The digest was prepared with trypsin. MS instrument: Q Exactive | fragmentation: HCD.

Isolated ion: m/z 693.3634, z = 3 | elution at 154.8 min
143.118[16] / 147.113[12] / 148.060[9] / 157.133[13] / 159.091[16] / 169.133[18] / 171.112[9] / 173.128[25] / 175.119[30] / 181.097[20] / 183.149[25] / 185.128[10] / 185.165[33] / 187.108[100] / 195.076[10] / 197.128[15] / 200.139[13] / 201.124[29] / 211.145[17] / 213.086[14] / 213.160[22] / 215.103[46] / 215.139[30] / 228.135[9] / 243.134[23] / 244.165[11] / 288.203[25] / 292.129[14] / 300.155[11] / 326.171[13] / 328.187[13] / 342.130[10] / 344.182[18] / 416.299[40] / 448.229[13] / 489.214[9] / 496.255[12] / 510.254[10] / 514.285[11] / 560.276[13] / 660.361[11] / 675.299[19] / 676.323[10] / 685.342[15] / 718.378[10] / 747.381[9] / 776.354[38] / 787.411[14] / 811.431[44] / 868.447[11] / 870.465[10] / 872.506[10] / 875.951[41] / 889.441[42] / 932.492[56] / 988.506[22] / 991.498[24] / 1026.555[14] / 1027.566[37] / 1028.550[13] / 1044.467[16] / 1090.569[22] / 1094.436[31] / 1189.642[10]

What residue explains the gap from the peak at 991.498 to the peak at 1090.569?
Delta = 99.071; match: valine (V) (residue mass 99.068).

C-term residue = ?
R = arginine.

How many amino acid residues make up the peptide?
The peptide has 18 residues.

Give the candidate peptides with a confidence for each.
HVPNPIEFGVVITDEQQR
Posterior probability: 99%

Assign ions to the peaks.
y7 889.44, y6 776.35, y1 175.12, b9 991.50, y8 988.51, b10 1090.57, y5 675.30, b7 787.41, b4 448.23, y4 560.28, b9++ 496.26, b11 1189.64

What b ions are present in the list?
b4, b7, b9, b10 and b11.

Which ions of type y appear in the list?
y1, y4, y5, y6, y7 and y8.